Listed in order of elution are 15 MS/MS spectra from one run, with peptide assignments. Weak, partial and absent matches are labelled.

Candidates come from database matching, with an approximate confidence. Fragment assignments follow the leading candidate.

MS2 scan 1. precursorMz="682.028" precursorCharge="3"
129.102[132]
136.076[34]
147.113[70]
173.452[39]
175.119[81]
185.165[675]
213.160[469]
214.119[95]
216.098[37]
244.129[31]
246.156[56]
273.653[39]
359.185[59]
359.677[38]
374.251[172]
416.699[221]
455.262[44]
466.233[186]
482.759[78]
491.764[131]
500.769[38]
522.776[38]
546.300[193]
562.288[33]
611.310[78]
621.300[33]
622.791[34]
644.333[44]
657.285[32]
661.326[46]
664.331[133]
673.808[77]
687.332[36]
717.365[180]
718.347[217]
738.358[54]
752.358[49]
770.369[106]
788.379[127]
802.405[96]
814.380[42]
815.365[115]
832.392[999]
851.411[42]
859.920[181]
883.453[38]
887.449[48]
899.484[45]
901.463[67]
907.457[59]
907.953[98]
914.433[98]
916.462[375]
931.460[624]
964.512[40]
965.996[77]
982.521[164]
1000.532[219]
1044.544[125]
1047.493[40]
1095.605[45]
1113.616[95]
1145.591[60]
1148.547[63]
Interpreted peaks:
- 175.119: y1
- 246.156: y2
- 374.251: y3
- 546.300: y5
- 273.653: y5 2+
- 661.326: y6
- 718.347: y7
- 359.677: y7 2+
- 832.392: y8
- 416.699: y8 2+
- 931.460: y9
- 466.233: y9 2+
- 1044.544: y10
- 522.776: y10 2+
- 1145.591: y11
- 738.358: y14 2+
- 802.405: y15 2+
- 859.920: y16 2+
- 916.462: y17 2+
- 611.310: y17 3+
- 965.996: y18 2+
- 644.333: y18 3+
- 213.160: b2
- 899.484: b8
- 1000.532: b9
- 500.769: b9 2+
- 1113.616: b10
- 814.380: y8-H2O
- 815.365: y8-NH3
- 914.433: y9-NH3
- 851.411: y16-NH3 2+
- 907.457: y17-H2O 2+
- 907.953: y17-NH3 2+
- 982.521: b9-H2O
- 491.764: b9-H2O 2+
- 1095.605: b10-H2O
- 185.165: a2
- 214.119: int VN
- 216.098: int NT
- 244.129: int DK
Best match: IVIDKDNTTIVNGN[+0.9840]GDKAR [0.98]
PTMs: deamidation on N14
Formula: C85H146N26O32
Stretches of unproven order: D6-T8, G15-D16

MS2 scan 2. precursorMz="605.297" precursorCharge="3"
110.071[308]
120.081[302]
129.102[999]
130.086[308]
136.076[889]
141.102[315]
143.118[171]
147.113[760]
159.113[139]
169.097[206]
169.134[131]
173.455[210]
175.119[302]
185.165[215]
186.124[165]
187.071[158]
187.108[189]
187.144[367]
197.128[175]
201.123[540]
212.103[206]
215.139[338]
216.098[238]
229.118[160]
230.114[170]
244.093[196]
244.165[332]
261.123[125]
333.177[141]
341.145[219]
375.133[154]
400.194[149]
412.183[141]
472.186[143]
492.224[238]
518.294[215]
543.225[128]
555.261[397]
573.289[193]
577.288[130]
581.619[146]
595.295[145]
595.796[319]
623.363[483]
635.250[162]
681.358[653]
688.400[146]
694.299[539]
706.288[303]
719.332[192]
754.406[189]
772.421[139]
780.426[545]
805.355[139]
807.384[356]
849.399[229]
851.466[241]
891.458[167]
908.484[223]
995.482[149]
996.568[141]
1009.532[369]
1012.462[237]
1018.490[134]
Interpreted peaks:
- 147.113: y1
- 333.177: y3
- 518.294: y4
- 681.358: y5
- 780.426: y6
- 908.484: y7
- 1009.532: y8
- 581.619: y14 3+
- 169.097: b2
- 412.183: b4
- 543.225: b5
- 706.288: b6
- 805.355: b7
- 129.102: y1-H2O
- 130.086: y1-NH3
- 891.458: y7-NH3
- 141.102: a2
- 341.145: int PNE
- 375.133: int NEM
- 472.186: int PNEM
- 635.250: int PNEMY
- 136.076: Imm-Y
Best match: APNEMYVTQVYK[+57.0215]ADK [0.90]
PTMs: carbamidomethylation on K12
Formula: C80H124N20O26S
Stretches of unproven order: N3-E4, A13-D14

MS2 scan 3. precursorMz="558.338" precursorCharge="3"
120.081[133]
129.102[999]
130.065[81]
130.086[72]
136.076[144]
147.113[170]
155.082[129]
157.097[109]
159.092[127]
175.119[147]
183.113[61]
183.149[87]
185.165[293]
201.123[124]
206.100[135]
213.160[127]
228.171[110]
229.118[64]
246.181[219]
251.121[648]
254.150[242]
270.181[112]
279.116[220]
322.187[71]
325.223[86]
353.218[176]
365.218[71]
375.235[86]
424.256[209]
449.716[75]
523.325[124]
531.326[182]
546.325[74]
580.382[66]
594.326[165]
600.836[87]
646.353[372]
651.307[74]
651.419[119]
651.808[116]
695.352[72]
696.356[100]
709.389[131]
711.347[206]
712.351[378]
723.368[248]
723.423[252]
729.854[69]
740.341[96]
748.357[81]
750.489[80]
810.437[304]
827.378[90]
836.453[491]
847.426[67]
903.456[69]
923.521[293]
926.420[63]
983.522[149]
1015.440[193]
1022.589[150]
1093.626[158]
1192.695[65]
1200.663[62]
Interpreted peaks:
- 147.113: y1
- 246.181: y2
- 546.325: y4
- 709.389: y5
- 810.437: y6
- 923.521: y7
- 1022.589: y8
- 1093.626: y9
- 1192.695: y10
- 723.423: y13 2+
- 228.171: b2
- 325.223: b3
- 580.382: b6
- 651.419: b7
- 750.489: b8
- 129.102: y1-H2O
- 130.086: y1-NH3
- 365.218: b4-NH3
- 183.113: b4-NH3 2+
- 254.150: int VPG
- 270.181: int VVA
- 353.218: int VPGV
- 424.256: int PGVVA
- 523.325: int PGVVAV
- 136.076: Imm-Y
Best match: KVPGVVAVLTYK[+57.0215]DVK [0.70] or other [0.30]

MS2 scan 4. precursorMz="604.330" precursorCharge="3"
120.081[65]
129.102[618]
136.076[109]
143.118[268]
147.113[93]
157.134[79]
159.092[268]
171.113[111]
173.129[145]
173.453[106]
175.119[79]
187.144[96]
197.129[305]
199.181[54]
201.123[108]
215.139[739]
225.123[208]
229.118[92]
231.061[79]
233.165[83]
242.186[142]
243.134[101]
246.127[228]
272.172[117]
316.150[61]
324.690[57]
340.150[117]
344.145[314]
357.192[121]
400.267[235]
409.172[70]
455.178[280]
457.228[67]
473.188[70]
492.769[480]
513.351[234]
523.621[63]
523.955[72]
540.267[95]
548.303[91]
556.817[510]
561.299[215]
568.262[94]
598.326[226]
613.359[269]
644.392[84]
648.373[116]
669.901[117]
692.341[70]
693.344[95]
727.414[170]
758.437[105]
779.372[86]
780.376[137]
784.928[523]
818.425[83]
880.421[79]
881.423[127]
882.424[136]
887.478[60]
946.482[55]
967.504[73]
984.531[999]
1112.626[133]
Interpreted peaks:
- 175.119: y1
- 272.172: y2
- 400.267: y3
- 513.351: y4
- 644.392: y5
- 758.437: y6
- 887.478: y7
- 984.531: y8
- 492.769: y8 2+
- 1112.626: y9
- 556.817: y9 2+
- 613.359: y10 2+
- 669.901: y11 2+
- 727.414: y12 2+
- 784.928: y13 2+
- 523.621: y13 3+
- 243.134: b2
- 473.188: b4
- 967.504: y8-NH3
- 548.303: y9-NH3 2+
- 225.123: b2-H2O
- 340.150: b3-H2O
- 455.178: b4-H2O
- 568.262: b5-H2O
- 215.139: a2
- 598.326: parent-H2O 3+
- 201.123: int LD-CO
- 229.118: int LD
- 231.061: int DD
- 242.186: int IK
- 344.145: int LDD
- 457.228: int LDDI
- 523.955: y13 3+ iso1
Best match: ELDDIIKPENMIKPR [0.99]
PTMs: none
Formula: C79H135N21O25S
Peptide ends: one end was not made by the enzyme
Stretches of unproven order: E1-L2

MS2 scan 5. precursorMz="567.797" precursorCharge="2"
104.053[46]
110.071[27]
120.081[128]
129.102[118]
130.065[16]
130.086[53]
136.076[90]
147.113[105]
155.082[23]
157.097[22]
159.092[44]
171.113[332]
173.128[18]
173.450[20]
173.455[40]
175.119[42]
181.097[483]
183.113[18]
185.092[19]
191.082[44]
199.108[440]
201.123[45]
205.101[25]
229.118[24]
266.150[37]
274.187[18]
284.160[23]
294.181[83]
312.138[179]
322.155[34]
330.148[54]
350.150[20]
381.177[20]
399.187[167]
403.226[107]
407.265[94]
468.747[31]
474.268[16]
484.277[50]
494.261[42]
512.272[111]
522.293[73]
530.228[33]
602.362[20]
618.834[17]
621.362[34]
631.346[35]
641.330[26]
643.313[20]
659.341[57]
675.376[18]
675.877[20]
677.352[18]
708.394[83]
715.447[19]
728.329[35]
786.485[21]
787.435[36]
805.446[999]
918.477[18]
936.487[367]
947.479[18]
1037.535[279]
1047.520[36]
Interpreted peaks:
- 147.113: y1
- 294.181: y2
- 407.265: y3
- 522.293: y4
- 621.362: y5
- 708.394: y6
- 805.446: y7
- 403.226: y7 2+
- 936.487: y8
- 468.747: y8 2+
- 1037.535: y9
- 199.108: b2
- 330.148: b3
- 728.329: b7
- 129.102: y1-H2O
- 130.086: y1-NH3
- 787.435: y7-H2O
- 918.477: y8-H2O
- 181.097: b2-H2O
- 312.138: b3-H2O
- 171.113: a2
- 157.097: int PS-CO
- 185.092: int PS
- 201.123: int DL-CO
- 229.118: int DL
- 266.150: int PSV-H2O
- 284.160: int PSV
- 399.187: int PSVD
- 512.272: int PSVDL
- 659.341: int PSVDLF
- 104.053: Imm-M
- 120.081: Imm-F
Best match: PTMPSVDLFK [0.99]
PTMs: none
Formula: C52H83N11O15S
Peptide ends: one end was not made by the enzyme
Stretches of unproven order: none

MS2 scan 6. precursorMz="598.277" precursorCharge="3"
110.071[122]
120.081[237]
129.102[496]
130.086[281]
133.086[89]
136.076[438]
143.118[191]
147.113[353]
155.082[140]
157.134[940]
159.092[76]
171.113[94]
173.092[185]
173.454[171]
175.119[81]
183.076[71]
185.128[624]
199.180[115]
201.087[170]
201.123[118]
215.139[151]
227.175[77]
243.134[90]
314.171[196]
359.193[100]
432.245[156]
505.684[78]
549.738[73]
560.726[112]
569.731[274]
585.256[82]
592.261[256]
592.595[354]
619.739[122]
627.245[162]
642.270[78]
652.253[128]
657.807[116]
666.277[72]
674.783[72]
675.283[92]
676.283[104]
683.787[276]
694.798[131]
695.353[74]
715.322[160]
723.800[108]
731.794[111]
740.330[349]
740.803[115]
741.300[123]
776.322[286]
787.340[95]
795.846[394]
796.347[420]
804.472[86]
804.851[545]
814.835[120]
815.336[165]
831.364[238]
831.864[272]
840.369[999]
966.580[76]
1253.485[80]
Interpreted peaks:
- 147.113: y1
- 695.353: y6
- 569.731: y9 2+
- 1253.485: y10
- 627.245: y10 2+
- 683.787: y11 2+
- 740.330: y12 2+
- 804.851: y13 2+
- 840.369: y14 2+
- 185.128: b2
- 314.171: b3
- 129.102: y1-H2O
- 130.086: y1-NH3
- 560.726: y9-H2O 2+
- 674.783: y11-H2O 2+
- 795.846: y13-H2O 2+
- 831.364: y14-H2O 2+
- 157.134: a2
- 592.595: parent-NH3 3+
- 173.092: int AE-CO
- 183.076: int AE-H2O
- 199.180: int II-CO
- 201.087: int AE
- 215.139: int EI-CO
- 227.175: int II
- 243.134: int EI
- 120.081: Imm-F
- 675.283: y11-H2O 2+ iso1
- 796.347: y13-H2O 2+ iso1
- 831.864: y14-H2O 2+ iso1
Best match: LAEIIDFEEAQAFMK, carrying a calcium ion in place of two protons (+37.947 Da) at an undetermined site [0.90]

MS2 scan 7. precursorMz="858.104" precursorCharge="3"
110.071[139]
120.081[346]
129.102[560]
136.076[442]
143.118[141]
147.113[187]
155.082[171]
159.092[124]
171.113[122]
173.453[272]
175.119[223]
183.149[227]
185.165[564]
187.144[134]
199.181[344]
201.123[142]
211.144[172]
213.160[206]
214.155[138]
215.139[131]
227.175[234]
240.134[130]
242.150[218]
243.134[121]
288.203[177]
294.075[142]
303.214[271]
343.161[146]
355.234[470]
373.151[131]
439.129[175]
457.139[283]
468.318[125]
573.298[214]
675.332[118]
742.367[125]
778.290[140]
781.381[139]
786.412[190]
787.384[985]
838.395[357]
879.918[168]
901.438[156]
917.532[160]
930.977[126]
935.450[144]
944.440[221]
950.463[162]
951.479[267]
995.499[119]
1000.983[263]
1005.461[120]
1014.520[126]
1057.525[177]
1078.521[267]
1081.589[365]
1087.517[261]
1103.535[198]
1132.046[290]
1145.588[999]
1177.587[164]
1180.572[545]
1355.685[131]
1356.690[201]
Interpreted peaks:
- 175.119: y1
- 288.203: y2
- 675.332: y5
- 838.395: y6
- 951.479: y7
- 1355.685: y10
- 213.160: b2
- 1103.535: b10
- 185.165: a2
- 120.081: Imm-F
- 136.076: Imm-Y
- 1356.690: y10 iso1
Best match: LVPGSEEYDLIFEKLYEEELR as its M+1 isotope [0.90]
PTMs: none
Formula: C118H179N25O39
Stretches of unproven order: L1-V2, P3-L10, F12-K14

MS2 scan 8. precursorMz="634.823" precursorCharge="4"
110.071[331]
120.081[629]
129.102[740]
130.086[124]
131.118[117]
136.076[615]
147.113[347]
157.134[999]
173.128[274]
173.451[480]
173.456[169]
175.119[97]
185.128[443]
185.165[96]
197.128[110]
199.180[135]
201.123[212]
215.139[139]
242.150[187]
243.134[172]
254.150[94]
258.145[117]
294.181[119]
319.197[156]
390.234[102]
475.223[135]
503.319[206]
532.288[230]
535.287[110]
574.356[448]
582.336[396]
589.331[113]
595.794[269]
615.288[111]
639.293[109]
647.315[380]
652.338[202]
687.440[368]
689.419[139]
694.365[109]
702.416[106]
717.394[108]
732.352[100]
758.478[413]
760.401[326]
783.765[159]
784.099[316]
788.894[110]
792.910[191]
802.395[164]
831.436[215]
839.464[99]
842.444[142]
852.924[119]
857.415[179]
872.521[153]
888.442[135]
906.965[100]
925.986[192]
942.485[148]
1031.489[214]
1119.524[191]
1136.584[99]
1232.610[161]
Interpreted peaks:
- 147.113: y1
- 294.181: y2
- 532.288: y4
- 647.315: y5
- 760.401: y6
- 831.436: y7
- 1119.524: y9
- 1232.610: y10
- 242.150: b2
- 639.293: b5
- 595.794: b10 2+
- 652.338: b11 2+
- 788.894: b13 2+
- 852.924: b14 2+
- 888.442: b15 2+
- 129.102: y1-H2O
- 130.086: y1-NH3
- 110.071: Imm-H
- 120.081: Imm-F
Best match: IQEMHIMIGHIIC[+57.0215]QAIDTHFK as its M+1 isotope [0.99]
PTMs: carbamidomethylation on C13
Formula: C112H179N31O30S3
Stretches of unproven order: I1-Q2, E3-H5, I6-H10, T18-H19

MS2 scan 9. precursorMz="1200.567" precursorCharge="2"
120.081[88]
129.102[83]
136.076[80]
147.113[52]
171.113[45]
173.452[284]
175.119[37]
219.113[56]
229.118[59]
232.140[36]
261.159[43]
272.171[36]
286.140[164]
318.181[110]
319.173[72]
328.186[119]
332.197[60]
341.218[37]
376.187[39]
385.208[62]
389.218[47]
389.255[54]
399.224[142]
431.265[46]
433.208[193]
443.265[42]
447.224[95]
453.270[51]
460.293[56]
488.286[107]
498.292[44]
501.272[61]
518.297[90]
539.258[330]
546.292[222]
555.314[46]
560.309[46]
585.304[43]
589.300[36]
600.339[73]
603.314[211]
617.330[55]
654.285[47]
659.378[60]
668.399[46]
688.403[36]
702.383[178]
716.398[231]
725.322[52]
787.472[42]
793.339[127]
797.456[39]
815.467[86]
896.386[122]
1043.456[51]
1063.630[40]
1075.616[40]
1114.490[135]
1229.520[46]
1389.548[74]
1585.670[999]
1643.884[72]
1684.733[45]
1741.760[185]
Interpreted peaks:
- 175.119: y1
- 232.140: y2
- 319.173: y3
- 539.258: y5
- 654.285: y6
- 725.322: y7
- 896.386: y9
- 1043.456: y10
- 1114.490: y11
- 1229.520: y12
- 1389.548: y13
- 1585.670: y15
- 793.339: y15 2+
- 1684.733: y16
- 1741.760: y17
- 229.118: b2
- 328.186: b3
- 399.224: b4
- 546.292: b5
- 659.378: b6
- 716.398: b7
- 815.467: b8
- 797.456: b8-H2O
- 518.297: a5
- 688.403: a7
- 787.472: a8
- 171.113: int VA
- 219.113: int AF
- 261.159: int FL
- 286.140: int DVA
- 318.181: int VAF
- 332.197: int AFL
- 389.218: int AFLG
- 431.265: int VAFL
- 433.208: int DVAF
- 120.081: Imm-F
- 136.076: Imm-Y
Best match: IDVAFLGVPVC[+57.0215]DAFGNAN[+0.9840]GYSGR [0.99]
PTMs: carbamidomethylation on C11 and deamidation on N18
Formula: C106H158N28O34S
Stretches of unproven order: I1-D2, P9-V10, G15-N16, G19-Y20

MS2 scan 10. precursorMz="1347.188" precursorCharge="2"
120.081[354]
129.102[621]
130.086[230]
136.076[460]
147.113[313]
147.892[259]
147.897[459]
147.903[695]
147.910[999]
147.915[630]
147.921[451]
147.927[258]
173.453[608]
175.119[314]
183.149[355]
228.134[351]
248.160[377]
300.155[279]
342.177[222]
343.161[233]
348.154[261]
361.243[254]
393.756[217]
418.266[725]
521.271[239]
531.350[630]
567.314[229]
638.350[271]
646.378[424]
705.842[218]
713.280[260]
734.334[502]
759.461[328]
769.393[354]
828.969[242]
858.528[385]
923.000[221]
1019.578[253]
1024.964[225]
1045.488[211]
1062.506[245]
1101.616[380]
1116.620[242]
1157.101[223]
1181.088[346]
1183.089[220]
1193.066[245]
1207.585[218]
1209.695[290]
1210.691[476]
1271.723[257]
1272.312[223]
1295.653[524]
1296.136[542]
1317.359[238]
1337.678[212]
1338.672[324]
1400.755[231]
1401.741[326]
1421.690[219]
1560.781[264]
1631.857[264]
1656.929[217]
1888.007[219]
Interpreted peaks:
- 147.113: y1
- 248.160: y2
- 361.243: y3
- 418.266: y4
- 531.350: y5
- 646.378: y6
- 759.461: y7
- 858.528: y8
- 1271.723: y12
- 1400.755: y13
- 734.334: b6
- 1062.506: b9
- 129.102: y1-H2O
- 130.086: y1-NH3
- 1045.488: b9-NH3
- 1337.678: parent-H2O 2+
- 120.081: Imm-F
Best match: VKDEFDQSLTEEGENIVIDLGLTK as its M+1 isotope [0.99]
PTMs: none
Formula: C117H190N28O44
Stretches of unproven order: V1-D6, Q7-L9, T10-E11, G13-I16

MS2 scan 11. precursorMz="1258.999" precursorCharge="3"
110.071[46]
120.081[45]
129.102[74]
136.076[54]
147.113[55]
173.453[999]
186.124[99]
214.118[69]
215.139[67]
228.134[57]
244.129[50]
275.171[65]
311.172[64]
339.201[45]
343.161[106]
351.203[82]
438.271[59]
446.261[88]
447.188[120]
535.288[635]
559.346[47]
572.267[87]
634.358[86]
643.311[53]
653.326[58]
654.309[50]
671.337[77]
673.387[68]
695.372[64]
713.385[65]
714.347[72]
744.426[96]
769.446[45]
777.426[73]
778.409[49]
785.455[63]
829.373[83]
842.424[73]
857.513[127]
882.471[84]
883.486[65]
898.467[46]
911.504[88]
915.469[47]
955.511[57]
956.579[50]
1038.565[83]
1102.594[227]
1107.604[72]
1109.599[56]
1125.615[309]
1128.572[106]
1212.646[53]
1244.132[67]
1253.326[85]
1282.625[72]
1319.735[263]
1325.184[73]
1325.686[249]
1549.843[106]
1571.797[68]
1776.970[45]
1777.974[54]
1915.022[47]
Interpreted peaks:
- 147.113: y1
- 351.203: y3
- 778.409: y7
- 915.469: y8
- 911.504: y17 2+
- 1102.594: y21 2+
- 1325.686: y25 2+
- 713.385: b7
- 842.424: b8
- 955.511: b9
- 1125.615: b11
- 1571.797: b15
- 129.102: y1-H2O
- 695.372: b7-H2O
- 1107.604: b11-H2O
- 1253.326: parent-NH3 3+
- 228.134: int AGV
- 343.161: int AGVD
- 447.188: int PFSD
- 643.311: int PFSDPV
- 110.071: Imm-H
- 120.081: Imm-F
Best match: EAGVDKLELGIPFSDPVADGPIIEVANLHALQN[+0.9840]GFK [0.80] or other [0.20]

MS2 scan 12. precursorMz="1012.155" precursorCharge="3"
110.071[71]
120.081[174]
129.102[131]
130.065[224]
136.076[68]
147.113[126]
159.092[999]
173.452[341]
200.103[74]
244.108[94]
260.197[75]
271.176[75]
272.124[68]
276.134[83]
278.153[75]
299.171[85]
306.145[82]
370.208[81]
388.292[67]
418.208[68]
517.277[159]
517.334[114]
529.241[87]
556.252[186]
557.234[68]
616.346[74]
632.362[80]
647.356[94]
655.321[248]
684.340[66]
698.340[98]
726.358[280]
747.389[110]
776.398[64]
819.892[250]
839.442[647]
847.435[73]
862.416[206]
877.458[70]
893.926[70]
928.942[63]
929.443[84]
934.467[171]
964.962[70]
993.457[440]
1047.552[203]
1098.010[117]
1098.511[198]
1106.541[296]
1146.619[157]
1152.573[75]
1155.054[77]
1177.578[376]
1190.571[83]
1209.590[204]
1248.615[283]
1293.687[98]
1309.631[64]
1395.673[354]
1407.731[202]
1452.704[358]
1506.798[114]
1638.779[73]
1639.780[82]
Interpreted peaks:
- 147.113: y1
- 260.197: y2
- 388.292: y3
- 517.334: y4
- 632.362: y5
- 747.389: y6
- 862.416: y7
- 993.457: y8
- 1106.541: y9
- 1177.578: y10
- 1248.615: y11
- 1452.704: y13
- 1098.010: y19 2+
- 272.124: b3
- 556.252: b5
- 655.321: b6
- 726.358: b7
- 839.442: b8
- 1152.573: b11
- 1209.590: b12
- 1395.673: b13
- 698.340: b13 2+
- 1638.779: b15
- 819.892: b15 2+
- 928.942: b17 2+
- 129.102: y1-H2O
- 244.108: int GW
- 276.134: int GFA
- 557.234: int PTDGW
- 110.071: Imm-H
- 120.081: Imm-F
- 159.092: Imm-W
- 929.443: b17 2+ iso1
- 1098.511: y19 2+ iso1
- 1639.780: b15 iso1
Best match: N[+0.9840]GVFHVALPTDGWWGFAALMDDDEKIK as its M+1 isotope [0.90]
PTMs: deamidation on N1
Formula: C140H201N33O41S
Stretches of unproven order: N1-V3, F4-H5, P9-D11

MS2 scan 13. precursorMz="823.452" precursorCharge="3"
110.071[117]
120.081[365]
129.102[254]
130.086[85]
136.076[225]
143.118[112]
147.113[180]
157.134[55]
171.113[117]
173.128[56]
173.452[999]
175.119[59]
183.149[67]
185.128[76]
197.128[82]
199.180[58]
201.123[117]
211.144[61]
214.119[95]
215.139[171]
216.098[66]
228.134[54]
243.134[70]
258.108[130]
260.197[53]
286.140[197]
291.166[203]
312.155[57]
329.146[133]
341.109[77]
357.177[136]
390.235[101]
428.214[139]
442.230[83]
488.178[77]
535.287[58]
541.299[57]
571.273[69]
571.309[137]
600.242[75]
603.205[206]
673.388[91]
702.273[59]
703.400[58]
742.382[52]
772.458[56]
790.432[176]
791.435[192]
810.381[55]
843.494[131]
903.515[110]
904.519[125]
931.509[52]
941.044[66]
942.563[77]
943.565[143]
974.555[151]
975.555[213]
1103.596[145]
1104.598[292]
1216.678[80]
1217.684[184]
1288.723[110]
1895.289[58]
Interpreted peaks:
- 147.113: y1
- 790.432: y21 3+
- 171.113: b2
- 428.214: b4
- 541.299: b5
- 129.102: y1-H2O
- 130.086: y1-NH3
- 931.509: b9-H2O
- 143.118: a2
- 110.071: Imm-H
Best match: VAQELGITHVEAELLPHQKVEK [0.60] or other [0.40]

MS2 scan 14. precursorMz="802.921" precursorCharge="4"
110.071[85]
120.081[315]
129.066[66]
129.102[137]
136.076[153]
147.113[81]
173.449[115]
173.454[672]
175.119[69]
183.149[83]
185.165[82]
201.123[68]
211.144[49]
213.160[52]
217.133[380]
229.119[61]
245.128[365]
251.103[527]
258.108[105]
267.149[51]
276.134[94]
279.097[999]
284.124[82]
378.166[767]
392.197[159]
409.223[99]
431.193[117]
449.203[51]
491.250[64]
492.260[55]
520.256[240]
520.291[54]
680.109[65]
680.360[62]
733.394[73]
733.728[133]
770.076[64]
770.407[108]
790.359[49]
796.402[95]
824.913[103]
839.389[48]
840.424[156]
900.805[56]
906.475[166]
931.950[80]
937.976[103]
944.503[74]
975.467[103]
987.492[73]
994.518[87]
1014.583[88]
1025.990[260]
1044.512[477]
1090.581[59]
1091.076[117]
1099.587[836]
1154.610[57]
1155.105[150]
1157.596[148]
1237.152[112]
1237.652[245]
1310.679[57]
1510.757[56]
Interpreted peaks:
- 175.119: y1
- 520.291: y4
- 796.402: y6
- 1510.757: y12
- 937.976: y15 2+
- 994.518: y16 2+
- 1099.587: y18 2+
- 733.394: y18 3+
- 1237.152: y20 2+
- 1310.679: y21 2+
- 906.475: y22 3+
- 279.097: b2
- 378.166: b3
- 491.250: b4
- 1090.581: y18-H2O 2+
- 1091.076: y18-NH3 2+
- 1154.610: y19-H2O 2+
- 1155.105: y19-NH3 2+
- 251.103: a2
- 183.149: int IP-CO
- 185.165: int VI-CO
- 211.144: int IP
- 213.160: int VI
- 217.133: int PF-CO
- 245.128: int PF
- 276.134: int FQ
- 392.197: int PFF
- 520.256: int PFFQ
- 110.071: Imm-H
- 120.081: Imm-F
- 136.076: Imm-Y
- 733.728: y18 3+ iso1
- 1237.652: y20 2+ iso1
Best match: DYVIPFFQPILNLHTNEIEKFETLMR as its M+1 isotope [0.90]
PTMs: none
Formula: C150H227N35O41S
Stretches of unproven order: D1-Y2, F7-Q8, P9-I10, N12-H14, T15-K20, F21-E22, T23-M25

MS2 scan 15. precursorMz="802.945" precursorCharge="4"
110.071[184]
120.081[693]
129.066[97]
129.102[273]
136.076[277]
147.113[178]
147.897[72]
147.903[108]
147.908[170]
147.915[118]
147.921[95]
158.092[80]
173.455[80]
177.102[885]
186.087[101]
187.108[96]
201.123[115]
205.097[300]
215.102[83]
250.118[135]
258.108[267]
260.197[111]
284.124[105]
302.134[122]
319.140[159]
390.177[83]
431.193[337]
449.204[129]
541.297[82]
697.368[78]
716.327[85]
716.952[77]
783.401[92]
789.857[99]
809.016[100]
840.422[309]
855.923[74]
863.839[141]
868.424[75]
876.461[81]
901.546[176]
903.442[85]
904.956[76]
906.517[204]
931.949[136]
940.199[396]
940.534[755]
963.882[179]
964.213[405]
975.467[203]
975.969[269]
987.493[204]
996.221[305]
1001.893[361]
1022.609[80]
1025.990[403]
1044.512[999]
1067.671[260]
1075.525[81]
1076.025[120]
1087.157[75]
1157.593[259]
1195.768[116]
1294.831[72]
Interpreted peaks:
- 147.113: y1
- 260.197: y2
- 1067.671: y9
- 1195.768: y10
- 1294.831: y11
- 901.546: y16 2+
- 1022.609: y18 2+
- 906.517: y24 3+
- 940.199: y25 3+
- 963.882: y26 3+
- 1001.893: y27 3+
- 205.097: b2
- 319.140: b3
- 390.177: b4
- 129.102: y1-H2O
- 177.102: a2
- 258.108: int ADA
- 284.124: int ATE-H2O
- 302.134: int ATE
- 110.071: Imm-H
- 120.081: Imm-F
- 940.534: y25 3+ iso1
- 964.213: y26 3+ iso1
Best match: GFNATEDSTLKEIADALHVKPIELLELLK as its M+1 isotope [0.90]
PTMs: none
Formula: C145H239N35O46
Stretches of unproven order: G1-F2, E6-K11, E12-I13, A14-H18, P21-L27

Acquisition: Species listed for the study: Sulfurospirillum multivorans and Sulfurospirillum cavolei NBRC 109482. Recorded for this sample: material: cells; extract: crude extract, short SDS gel cleanup. Protease used: trypsin. Mass spectrometer Orbitrap Fusion, fragmentation HCD.